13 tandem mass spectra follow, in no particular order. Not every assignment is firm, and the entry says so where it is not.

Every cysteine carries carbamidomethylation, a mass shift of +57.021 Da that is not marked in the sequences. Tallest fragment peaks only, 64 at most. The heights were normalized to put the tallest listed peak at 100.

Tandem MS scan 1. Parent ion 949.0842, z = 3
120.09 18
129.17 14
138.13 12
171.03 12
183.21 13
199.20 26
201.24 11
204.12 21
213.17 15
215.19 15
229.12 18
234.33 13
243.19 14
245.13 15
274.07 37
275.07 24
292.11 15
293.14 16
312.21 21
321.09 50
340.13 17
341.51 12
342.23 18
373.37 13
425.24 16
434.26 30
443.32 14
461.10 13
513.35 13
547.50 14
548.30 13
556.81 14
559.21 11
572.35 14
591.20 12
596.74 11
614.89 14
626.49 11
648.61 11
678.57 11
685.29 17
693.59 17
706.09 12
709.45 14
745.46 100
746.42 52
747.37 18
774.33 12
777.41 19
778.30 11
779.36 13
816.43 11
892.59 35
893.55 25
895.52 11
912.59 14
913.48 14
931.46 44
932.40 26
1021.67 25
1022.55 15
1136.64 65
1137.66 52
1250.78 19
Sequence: ETETFSDS[Phospho]S[Phospho]PIEIIDEFPTLISSK (confidence 45%); ETETFS[Phospho]DSS[Phospho]PIEIIDEFPTLISSK (confidence 25%); ETETFS[Phospho]DS[Phospho]SPIEIIDEFPTLISSK (confidence 5%)
The fragments leave the site open.
Matched peaks, assuming the first:
321.09: y(3)
434.26: y(4)
547.50: y(5)
274.07: y(5)²⁺
745.46: y(7)
373.37: y(7)²⁺
892.59: y(8)
1021.67: y(9)
1136.64: y(10)
461.10: b(4)
129.17: y(1)-H2O
213.17: b(2)-H2O
342.23: b(3)-H2O
693.59: b(12)-H3PO4²⁺
120.09: imm F
893.55: y(8) M+1
1022.55: y(9) M+1
1137.66: y(10) M+1

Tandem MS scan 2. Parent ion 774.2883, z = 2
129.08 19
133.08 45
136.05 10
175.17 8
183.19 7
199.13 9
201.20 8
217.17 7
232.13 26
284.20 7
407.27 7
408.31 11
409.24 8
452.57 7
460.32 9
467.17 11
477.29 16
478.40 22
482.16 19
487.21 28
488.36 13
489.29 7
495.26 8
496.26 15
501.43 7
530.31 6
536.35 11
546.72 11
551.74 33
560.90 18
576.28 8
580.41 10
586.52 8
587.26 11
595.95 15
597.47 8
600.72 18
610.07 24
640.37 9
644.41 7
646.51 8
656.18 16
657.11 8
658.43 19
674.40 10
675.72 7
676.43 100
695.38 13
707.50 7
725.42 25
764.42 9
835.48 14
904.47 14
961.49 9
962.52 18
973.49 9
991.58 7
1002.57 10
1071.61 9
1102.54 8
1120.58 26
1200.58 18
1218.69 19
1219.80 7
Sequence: ISHELDS[Phospho]AS[Phospho]SEVN (confidence 70%); ISHELDS[Phospho]ASS[Phospho]EVN (confidence 25%)
The fragments leave the site open.
Matched peaks, assuming the first:
133.08: y(1)
232.13: y(2)
674.40: y(11)²⁺
201.20: b(2)
467.17: b(4)
580.41: b(5)
695.38: b(6)
183.19: b(2)-H2O
764.42: b(7)-H3PO4
835.48: b(8)-H3PO4
1002.57: b(9)-H3PO4
725.42: prec-H3PO4²⁺

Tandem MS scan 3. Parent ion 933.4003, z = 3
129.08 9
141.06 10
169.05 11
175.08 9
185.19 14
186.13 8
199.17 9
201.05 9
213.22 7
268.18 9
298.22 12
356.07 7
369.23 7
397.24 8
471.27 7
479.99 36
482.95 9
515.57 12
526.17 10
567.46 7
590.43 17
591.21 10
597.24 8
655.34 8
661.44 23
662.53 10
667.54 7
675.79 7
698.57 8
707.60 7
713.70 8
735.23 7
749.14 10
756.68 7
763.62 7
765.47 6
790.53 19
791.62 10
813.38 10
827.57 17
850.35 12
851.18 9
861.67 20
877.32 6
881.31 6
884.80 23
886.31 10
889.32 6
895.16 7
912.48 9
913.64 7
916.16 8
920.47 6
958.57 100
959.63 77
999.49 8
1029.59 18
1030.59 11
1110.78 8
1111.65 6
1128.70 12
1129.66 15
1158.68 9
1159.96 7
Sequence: VIGQDHDFSES[Phospho]SEEEAPAEASSGALR (confidence 50%); VIGQDHDFSESS[Phospho]EEEAPAEASSGALR (confidence 45%)
The fragments leave the site open.
Matched peaks, assuming the first:
175.08: y(1)
590.43: y(6)
661.44: y(7)
790.53: y(8)
861.67: y(9)
958.57: y(10)
479.99: y(10)²⁺
1029.59: y(11)
515.57: y(11)²⁺
1158.68: y(12)
213.22: b(2)
765.47: b(7)
912.48: b(8)
999.49: b(9)
1128.70: b(10)
895.16: y(18)-H3PO4²⁺
707.60: b(13)-H3PO4²⁺
920.47: b(17)-H3PO4²⁺
185.19: a(2)
662.53: y(7) M+1
791.62: y(8) M+1
959.63: y(10) M+1
1030.59: y(11) M+1

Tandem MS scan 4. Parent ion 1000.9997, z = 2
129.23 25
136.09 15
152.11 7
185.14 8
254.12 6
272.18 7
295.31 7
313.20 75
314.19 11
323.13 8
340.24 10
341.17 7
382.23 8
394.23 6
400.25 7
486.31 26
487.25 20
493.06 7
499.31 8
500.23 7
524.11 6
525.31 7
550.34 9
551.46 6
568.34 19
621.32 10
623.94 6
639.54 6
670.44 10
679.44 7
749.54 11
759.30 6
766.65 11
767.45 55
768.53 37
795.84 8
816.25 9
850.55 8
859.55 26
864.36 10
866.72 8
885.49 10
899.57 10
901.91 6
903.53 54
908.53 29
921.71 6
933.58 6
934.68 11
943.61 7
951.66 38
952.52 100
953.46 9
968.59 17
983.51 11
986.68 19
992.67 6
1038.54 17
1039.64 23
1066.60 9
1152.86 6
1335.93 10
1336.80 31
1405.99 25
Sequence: VSPSKS[Phospho]PSLSPSPPSPLEK (confidence 98%)
Matched peaks:
486.31: y(4)
670.44: y(6)
767.45: y(7)
1038.54: y(10)
1335.93: y(13)
816.25: y(15)²⁺
859.55: y(16)²⁺
499.31: b(5)
129.23: y(1)-H2O
933.58: y(9)-H2O
568.34: b(6)-H3PO4
525.31: b(11)-H3PO4²⁺
749.54: y(7)-H2O or b(15)-H2O²⁺
850.55: b(8) or y(16)-H2O²⁺

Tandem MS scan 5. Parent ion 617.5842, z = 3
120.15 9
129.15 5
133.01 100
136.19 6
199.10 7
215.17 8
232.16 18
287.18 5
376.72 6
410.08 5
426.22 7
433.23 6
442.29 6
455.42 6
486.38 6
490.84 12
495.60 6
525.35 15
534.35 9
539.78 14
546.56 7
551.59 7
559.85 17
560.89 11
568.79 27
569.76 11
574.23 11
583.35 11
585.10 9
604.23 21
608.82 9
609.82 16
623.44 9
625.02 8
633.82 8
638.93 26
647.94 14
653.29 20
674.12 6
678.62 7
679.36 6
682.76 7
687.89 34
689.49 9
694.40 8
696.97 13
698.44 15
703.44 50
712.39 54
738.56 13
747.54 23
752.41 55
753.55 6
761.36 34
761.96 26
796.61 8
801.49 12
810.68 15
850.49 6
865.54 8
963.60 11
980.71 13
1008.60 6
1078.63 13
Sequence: FRIS[Phospho]HELDSAS[Phospho]SEVN (confidence 75%); FRIS[Phospho]HELDS[Phospho]ASSEVN (confidence 20%)
The fragments leave the site open.
Matched peaks, assuming the first:
133.01: y(1)
232.16: y(2)
568.79: y(14)³⁺
850.49: b(6)
963.60: b(7)
1078.63: b(8)
539.78: b(8)²⁺
583.35: b(9)²⁺
215.17: y(2)-NH3
287.18: b(2)-NH3
486.38: b(4)-H3PO4
623.44: b(5)-H3PO4
703.44: b(5)-H2O
752.41: b(6)-H3PO4
376.72: b(6)-H3PO4²⁺
865.54: b(7)-H3PO4
433.23: b(7)-H3PO4²⁺
490.84: b(8)-H3PO4²⁺
534.35: b(9)-H3PO4²⁺
609.82: b(10)-H2O²⁺
653.29: b(11)-H3PO4²⁺
696.97: b(12)-H3PO4²⁺
761.36: b(13)-H3PO4²⁺
801.49: b(13)-H2O²⁺
810.68: b(13)²⁺ or b(14)-H3PO4²⁺
585.10: prec-H3PO4³⁺
120.15: imm F
753.55: b(6)-H3PO4 M+1

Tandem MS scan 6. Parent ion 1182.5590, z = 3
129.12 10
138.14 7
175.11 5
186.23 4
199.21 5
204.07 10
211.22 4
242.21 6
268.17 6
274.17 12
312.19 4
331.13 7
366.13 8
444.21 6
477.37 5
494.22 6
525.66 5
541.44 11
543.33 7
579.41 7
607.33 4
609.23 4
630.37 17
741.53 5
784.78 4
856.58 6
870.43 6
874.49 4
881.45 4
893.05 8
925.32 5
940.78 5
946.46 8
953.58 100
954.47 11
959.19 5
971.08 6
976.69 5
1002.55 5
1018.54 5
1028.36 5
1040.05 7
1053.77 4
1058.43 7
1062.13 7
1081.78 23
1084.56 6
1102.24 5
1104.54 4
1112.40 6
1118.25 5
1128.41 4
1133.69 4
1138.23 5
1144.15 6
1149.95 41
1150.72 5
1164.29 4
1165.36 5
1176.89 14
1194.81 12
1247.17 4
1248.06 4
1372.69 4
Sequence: no peptide assigned

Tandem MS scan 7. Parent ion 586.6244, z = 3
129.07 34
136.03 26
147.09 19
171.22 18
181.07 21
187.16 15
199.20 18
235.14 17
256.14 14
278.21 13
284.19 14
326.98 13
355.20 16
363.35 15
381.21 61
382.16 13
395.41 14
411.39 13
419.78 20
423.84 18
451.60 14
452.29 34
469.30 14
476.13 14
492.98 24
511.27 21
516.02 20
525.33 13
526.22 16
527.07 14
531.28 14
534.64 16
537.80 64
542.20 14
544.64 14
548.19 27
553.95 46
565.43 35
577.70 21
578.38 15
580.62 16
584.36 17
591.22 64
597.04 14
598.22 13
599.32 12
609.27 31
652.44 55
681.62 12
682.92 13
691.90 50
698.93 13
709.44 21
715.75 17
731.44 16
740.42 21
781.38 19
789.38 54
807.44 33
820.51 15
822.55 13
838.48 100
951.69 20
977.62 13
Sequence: TRS[Phospho]PSPTLGESLAPHK (confidence 45%); TRSPS[Phospho]PTLGESLAPHK (confidence 45%); T[Phospho]RSPSPTLGESLAPHK (confidence 5%)
The fragments leave the site open.
Matched peaks, assuming the first:
147.09: y(1)
284.19: y(2)
381.21: y(3)
452.29: y(4)
565.43: y(5)
652.44: y(6)
781.38: y(7)
838.48: y(8)
419.78: y(8)²⁺
951.69: y(9)
609.27: b(5)
807.44: b(7)
977.62: b(9)
129.07: y(1)-H2O
511.27: b(5)-H3PO4
591.22: b(5)-H2O
256.14: b(5)-H3PO4²⁺
709.44: b(7)-H3PO4
789.38: b(7)-H2O
355.20: b(7)-H3PO4²⁺
382.16: y(3) M+1

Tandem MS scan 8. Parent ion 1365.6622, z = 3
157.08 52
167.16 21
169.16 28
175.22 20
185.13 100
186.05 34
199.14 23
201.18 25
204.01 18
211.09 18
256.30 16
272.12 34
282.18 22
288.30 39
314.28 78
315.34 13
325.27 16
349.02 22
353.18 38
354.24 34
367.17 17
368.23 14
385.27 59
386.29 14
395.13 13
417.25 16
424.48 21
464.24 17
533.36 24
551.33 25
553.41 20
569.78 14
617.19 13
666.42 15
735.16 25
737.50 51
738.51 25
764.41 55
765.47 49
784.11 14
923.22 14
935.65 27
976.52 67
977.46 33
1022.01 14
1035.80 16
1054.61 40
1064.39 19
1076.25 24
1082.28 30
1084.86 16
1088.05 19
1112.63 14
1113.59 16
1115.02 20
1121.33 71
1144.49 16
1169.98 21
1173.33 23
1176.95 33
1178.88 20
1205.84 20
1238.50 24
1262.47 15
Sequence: LAEAPSPAPTPSPTPVEDLGPQTSTSPGRLS[Phospho]PDFAEELR (confidence 85%); LAEAPSPAPTPSPTPVEDLGPQTSTS[Phospho]PGRLSPDFAEELR (confidence 10%)
The fragments leave the site open.
Matched peaks, assuming the first:
175.22: y(1)
288.30: y(2)
417.25: y(3)
764.41: y(6)
976.52: y(8)
784.11: y(13)²⁺
1084.86: y(19)²⁺
1054.61: y(29)³⁺
185.13: b(2)
314.28: b(3)
385.27: b(4)
666.42: b(7)
737.50: b(8)
935.65: b(10)
923.22: y(17)-H3PO4²⁺
167.16: b(2)-H2O
367.17: b(4)-H2O
464.24: b(5)-H2O
551.33: b(6)-H2O
157.08: a(2) or y(1)-H2O
386.29: b(4) M+1
738.51: b(8) M+1
977.46: y(8) M+1

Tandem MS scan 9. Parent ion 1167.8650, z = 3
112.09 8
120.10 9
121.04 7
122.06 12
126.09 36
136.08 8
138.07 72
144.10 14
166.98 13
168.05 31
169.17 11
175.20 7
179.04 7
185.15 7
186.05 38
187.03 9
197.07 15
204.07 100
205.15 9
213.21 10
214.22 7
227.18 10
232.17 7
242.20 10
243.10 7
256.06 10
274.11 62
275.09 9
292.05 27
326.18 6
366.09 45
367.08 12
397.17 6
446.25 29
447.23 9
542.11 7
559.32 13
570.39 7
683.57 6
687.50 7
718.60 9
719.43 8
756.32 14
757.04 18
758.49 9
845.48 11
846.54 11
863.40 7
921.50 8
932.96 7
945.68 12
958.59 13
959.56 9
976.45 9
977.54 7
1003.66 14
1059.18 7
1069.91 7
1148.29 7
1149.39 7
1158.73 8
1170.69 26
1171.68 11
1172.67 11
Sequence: unassigned

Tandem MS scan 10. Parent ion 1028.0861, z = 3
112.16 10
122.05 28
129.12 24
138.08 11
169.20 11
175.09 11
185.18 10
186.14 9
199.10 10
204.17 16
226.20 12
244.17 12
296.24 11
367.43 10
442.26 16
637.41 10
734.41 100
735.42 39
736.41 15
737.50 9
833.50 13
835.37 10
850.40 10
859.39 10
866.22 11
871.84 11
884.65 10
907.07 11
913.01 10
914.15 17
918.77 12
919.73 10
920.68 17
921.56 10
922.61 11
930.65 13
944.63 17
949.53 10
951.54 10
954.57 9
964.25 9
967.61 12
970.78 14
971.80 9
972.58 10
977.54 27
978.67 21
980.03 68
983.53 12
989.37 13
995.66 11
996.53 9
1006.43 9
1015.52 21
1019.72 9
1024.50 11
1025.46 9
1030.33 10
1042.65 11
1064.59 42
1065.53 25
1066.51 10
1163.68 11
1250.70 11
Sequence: unidentified

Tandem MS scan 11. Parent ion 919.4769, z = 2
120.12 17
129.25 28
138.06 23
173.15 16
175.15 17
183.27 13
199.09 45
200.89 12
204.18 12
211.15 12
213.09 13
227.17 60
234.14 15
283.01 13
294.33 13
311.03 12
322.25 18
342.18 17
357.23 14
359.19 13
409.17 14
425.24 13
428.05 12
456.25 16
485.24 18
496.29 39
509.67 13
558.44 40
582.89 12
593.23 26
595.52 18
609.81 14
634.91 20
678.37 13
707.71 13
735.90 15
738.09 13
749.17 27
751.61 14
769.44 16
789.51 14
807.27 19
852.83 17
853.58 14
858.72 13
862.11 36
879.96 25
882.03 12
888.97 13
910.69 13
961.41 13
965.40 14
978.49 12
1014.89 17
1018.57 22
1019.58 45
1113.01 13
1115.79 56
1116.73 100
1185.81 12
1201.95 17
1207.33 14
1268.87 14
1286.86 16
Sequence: LLLDTS[Phospho]PPGGVVLSSFR (confidence 70%); LLLDT[Phospho]SPPGGVVLSSFR (confidence 25%)
The fragments leave the site open.
Matched peaks, assuming the first:
175.15: y(1)
409.17: y(3)
496.29: y(4)
1018.57: y(10)
1115.79: y(11)
558.44: y(11)²⁺
227.17: b(2)
789.51: y(7)-H2O
199.09: a(2)
322.25: y(2) or b(3)-H2O
910.69: prec-H2O²⁺
120.12: imm F

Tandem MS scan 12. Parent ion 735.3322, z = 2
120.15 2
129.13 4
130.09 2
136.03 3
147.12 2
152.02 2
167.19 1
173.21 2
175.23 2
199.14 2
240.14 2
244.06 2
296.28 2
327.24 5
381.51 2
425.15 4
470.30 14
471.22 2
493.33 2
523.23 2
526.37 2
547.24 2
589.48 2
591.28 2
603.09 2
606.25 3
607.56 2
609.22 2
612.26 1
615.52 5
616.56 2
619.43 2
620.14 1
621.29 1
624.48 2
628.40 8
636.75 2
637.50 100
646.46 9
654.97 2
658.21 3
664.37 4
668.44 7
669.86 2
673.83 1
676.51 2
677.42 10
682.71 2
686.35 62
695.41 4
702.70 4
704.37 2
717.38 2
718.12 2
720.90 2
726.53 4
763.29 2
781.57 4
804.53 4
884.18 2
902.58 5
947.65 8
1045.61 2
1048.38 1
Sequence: SRT[Phospho]PS[Phospho]LPTPPTR (confidence 35%); S[Phospho]RTPS[Phospho]LPTPPTR (confidence 35%); SRT[Phospho]PSLPT[Phospho]PPTR (confidence 15%); S[Phospho]RTPSLPT[Phospho]PPTR (confidence 10%)
The fragments leave the site open.
Matched peaks, assuming the first:
175.23: y(1)
470.30: y(4)
668.44: y(6)
781.57: y(7)
1045.61: y(9)
244.06: b(2)
425.15: b(3)
947.65: y(9)-H3PO4
327.24: b(3)-H3PO4
591.28: b(5)-H3PO4
704.37: b(6)-H3PO4
902.58: b(8)-H3PO4
686.35: prec-H3PO4²⁺
726.53: prec-H2O²⁺
471.22: y(4) M+1

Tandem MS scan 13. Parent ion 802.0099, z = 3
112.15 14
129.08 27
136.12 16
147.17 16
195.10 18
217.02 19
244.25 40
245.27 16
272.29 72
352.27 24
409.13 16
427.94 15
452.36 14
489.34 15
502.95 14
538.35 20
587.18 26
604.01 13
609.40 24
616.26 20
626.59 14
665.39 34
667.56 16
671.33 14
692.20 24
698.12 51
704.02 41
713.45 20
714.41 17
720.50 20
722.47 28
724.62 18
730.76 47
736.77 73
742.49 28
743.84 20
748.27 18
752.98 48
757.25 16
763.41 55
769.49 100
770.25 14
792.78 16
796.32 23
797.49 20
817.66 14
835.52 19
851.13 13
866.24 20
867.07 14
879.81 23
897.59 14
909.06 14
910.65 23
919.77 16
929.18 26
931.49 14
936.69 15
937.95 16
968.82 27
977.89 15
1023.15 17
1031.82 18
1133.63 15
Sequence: no peptide assigned

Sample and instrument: The sample is from Homo sapiens. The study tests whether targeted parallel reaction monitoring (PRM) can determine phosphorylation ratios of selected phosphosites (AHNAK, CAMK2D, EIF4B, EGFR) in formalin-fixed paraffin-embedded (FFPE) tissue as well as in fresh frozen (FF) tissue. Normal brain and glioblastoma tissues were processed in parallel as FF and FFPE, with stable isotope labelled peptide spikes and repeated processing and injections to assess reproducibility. Tandem mass spectra were obtained on Orbitrap Fusion Lumos. MS2 resolution: low (0.5 m/z tolerance).